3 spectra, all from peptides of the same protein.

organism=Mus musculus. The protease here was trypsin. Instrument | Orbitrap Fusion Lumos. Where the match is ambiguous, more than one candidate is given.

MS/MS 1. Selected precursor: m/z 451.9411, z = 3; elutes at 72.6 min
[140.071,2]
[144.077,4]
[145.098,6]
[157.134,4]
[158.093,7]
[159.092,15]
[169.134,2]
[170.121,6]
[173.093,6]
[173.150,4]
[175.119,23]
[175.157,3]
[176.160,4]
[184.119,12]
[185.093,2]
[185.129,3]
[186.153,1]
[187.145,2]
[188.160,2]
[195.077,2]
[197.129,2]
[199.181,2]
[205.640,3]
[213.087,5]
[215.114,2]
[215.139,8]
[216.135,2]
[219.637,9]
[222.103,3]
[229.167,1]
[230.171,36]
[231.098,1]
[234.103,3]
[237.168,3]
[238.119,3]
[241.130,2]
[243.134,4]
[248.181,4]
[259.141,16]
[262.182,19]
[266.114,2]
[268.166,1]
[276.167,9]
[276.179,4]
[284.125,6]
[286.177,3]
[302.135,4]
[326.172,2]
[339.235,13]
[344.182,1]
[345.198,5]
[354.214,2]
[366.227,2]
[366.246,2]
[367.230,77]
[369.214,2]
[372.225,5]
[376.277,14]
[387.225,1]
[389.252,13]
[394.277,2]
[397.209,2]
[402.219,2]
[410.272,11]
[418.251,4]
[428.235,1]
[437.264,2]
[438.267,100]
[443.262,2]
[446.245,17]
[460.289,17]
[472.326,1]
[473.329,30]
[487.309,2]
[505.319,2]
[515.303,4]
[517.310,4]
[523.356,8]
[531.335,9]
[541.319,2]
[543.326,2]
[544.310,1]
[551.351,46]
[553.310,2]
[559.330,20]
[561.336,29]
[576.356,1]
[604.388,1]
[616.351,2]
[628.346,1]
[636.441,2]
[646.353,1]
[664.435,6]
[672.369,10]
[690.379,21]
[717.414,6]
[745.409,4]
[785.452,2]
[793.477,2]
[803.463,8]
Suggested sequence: [TMT6plex]-HALLETALTR
Estimated probability: 0.99
Next best: none found
Labelled peaks:
mz,ion
438.267,b2
367.230,b1
551.351,b3
230.171,cleaved tag
561.336,y5
175.119,y1
690.379,y6
460.289,y4
259.141,y2-NH3
389.252,y3
339.235,a1
184.119,b1^2
410.272,a2
672.369,y6-H2O
276.167,y2
219.637,b2^2
803.463,y7
523.356,a3
215.139,int(LT)
158.093,y1-NH3
284.125,int(ETA-H2O)
664.435,b4
145.098,int(TA-CO)
173.093,int(TA)
213.087,int(ET-H2O)
372.225,y3-NH3
276.179,b3^2
157.134,int(AL-CO)
243.134,int(LE)
302.135,int(ETA)
286.177,int(TAL)
185.129,int(AL)
187.145,int(LT-CO)
326.172,int(LET-H2O)
543.326,y5-H2O
443.262,y4-NH3
785.452,y7-H2O
793.477,b5
197.129,int(LT-H2O)
636.441,a4
231.098,int(ET)
387.225,int(TALT)
268.166,int(TAL-H2O)
544.310,y5-NH3
344.182,int(LET)

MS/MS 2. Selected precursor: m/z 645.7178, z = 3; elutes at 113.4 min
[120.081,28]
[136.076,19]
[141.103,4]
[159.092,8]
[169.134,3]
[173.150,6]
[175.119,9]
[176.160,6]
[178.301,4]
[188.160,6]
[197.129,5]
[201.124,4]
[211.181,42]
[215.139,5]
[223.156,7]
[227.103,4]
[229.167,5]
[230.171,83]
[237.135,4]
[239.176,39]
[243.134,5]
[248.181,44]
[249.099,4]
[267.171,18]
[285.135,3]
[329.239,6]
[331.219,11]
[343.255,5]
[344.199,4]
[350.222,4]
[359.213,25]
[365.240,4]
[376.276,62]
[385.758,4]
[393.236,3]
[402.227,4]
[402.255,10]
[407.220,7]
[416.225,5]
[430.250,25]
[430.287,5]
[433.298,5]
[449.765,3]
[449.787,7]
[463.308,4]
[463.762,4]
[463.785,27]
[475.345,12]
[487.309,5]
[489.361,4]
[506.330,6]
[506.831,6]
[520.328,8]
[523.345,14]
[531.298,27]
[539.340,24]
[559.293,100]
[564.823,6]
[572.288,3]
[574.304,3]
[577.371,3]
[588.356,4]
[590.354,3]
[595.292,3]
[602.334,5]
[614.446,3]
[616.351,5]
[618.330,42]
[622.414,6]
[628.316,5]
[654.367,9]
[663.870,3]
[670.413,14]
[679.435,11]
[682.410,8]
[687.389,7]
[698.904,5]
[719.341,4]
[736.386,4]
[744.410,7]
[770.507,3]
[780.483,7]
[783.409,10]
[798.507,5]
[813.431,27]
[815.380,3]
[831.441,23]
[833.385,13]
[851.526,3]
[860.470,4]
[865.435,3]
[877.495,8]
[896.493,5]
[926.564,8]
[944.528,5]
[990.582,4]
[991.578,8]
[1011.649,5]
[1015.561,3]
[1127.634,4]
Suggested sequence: [TMT6plex]-LREAVQLLEDYK[TMT6plex]
Estimated probability: 0.99
Next best: none found
Labelled peaks:
mz,ion
230.171,cleaved tag
376.276,y1
463.785,b6^2
539.340,y2
136.076,immonium Y
783.409,y4
654.367,y3
926.564,b6
682.410,b4-NH3
520.328,b7^2
343.255,b1
698.904,b10^2
798.507,b5
896.493,y5
350.222,b4^2
770.507,a5

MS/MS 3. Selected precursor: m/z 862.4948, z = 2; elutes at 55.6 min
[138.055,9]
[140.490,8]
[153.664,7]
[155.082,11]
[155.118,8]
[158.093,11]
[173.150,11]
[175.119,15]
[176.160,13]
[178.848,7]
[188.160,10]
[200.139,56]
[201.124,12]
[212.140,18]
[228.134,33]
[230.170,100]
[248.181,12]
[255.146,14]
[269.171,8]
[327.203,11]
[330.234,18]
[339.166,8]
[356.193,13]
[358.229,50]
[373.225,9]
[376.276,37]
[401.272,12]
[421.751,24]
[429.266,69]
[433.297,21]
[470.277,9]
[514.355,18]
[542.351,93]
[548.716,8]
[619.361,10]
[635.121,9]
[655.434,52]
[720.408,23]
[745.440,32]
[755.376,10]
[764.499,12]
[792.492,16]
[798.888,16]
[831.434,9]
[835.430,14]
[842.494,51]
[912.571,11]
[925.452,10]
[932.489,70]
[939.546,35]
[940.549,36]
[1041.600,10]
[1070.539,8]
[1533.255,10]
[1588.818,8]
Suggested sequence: [TMT6plex]-QAILHPDTNEK[TMT6plex]
Estimated probability: 0.99
Next best: none found
Labelled peaks:
mz,ion
230.170,cleaved tag
542.351,b3
932.489,y6
429.266,b2
655.434,b4
358.229,b1
376.276,y1
720.408,y4
330.234,a1
514.355,a3
792.492,b5
835.430,y5
401.272,a2
764.499,a5
619.361,y3

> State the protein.
Sideroflexin-5 (Sfxn5, Q925N0).

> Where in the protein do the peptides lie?
LREAVQLLEDYK (62-73), QAILHPDTNEK (94-104), HALLETALTR (249-258).

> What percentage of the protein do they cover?
Out of 342 residues, 33; that is 10%.